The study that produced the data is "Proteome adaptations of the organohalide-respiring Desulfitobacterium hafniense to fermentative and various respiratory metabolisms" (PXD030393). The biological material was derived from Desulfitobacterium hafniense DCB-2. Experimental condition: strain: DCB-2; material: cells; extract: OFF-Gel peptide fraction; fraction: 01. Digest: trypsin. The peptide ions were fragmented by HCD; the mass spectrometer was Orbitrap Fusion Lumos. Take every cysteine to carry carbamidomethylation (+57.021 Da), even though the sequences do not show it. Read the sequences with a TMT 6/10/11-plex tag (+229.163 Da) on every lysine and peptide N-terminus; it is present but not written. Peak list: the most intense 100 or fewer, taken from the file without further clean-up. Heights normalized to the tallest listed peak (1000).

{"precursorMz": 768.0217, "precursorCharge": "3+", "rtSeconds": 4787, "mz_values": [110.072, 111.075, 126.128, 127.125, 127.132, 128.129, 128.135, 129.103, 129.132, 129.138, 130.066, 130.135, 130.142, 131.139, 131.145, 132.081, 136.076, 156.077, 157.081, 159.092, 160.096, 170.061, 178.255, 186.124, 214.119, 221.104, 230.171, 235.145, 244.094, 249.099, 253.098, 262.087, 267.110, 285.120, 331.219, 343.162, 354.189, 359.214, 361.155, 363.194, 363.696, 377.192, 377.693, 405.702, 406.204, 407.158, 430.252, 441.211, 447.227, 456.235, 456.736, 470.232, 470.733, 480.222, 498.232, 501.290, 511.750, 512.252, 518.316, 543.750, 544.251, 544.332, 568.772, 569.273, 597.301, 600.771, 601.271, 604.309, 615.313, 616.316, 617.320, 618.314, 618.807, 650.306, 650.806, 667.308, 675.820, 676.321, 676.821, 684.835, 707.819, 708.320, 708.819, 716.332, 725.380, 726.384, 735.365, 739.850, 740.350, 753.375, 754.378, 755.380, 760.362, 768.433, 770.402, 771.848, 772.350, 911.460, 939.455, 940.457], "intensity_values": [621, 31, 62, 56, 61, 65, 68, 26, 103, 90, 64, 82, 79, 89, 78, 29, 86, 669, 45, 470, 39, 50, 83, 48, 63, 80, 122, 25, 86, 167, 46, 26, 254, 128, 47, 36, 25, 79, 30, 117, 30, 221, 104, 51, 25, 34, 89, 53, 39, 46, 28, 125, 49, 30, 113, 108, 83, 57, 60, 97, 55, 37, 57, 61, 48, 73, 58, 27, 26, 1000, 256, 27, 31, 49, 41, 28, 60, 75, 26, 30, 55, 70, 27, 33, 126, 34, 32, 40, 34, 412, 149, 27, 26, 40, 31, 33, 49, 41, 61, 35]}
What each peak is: 156.08 -> y1+ +H; 285.12 -> y2+ +E; 441.21 -> y4+ +GV; 498.23 -> y5+ +G; 597.30 -> y6+ +V; 760.36 -> y7+ +Y; 359.21 -> b1+ +E; 430.25 -> b2+ +A; 501.29 -> b3+ +A; 616.32 -> b4+ +D; 753.38 -> b5+ +H; 377.19 -> b5++; 939.46 -> b6+ +W; 470.23 -> b6++; 543.75 -> b7++ +M[Oxidation]; 600.77 -> b8++ +N; 650.31 -> b9++ +V; 707.82 -> b10++ +D; 771.85 -> b11++ +Q; 267.11 -> y2-H2O+; 480.22 -> y5-H2O+; 735.37 -> b5-H2O+; 331.22 -> a1+; 725.38 -> a5+; 911.46 -> a6+; 186.12 -> internal-NV-CO; 214.12 -> internal-NV; 244.09 -> internal-DQ; 262.09 -> internal-M[Oxidation]N; 343.16 -> internal-VDQ; 361.16 -> internal-M[Oxidation]NV; 407.16 -> internal-DQY; 110.07 -> imm. H; 136.08 -> imm. Y; 159.09 -> imm. W; 230.17 -> whole tag; 126.13 -> tag reporter; 127.13 -> tag reporter; 127.13 -> tag reporter; 128.13 -> tag reporter; 128.14 -> tag reporter; 129.13 -> tag reporter; 129.14 -> tag reporter; 130.14 -> tag reporter; 130.14 -> tag reporter; 131.14 -> tag reporter; 131.15 -> tag reporter; 111.08 -> imm. H isotope; 157.08 -> y1+ isotope; 160.10 -> imm. W isotope; 377.69 -> b5++ isotope; 470.73 -> b6++ isotope; 544.25 -> b7++ isotope; 601.27 -> b8++ isotope; 617.32 -> b4+ isotope; 650.81 -> b9++ isotope; 708.32 -> b10++ isotope; 708.82 -> b10++ 2nd isotope; 726.38 -> a5+ isotope; 754.38 -> b5+ isotope; 755.38 -> b5+ 2nd isotope; 772.35 -> b11++ isotope; 940.46 -> b6+ isotope
Top hit: EAADHWM[Oxidation]NVDQYVGGVEH 99%
PTMs: oxidation on M7
Molecular formula: C97[13C]4H145N26[15N]O33S
Mass error: +4.7 ppm
Intensity explained: 81%
Cleavages seen: 16 of 17
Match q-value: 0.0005
From protein: Leucine--tRNA ligase (leuS, B8FUR3)
Protein positions: 524-541
Neutral mass: 2301.043 Da
Residues whose order the peaks leave open: G15-V16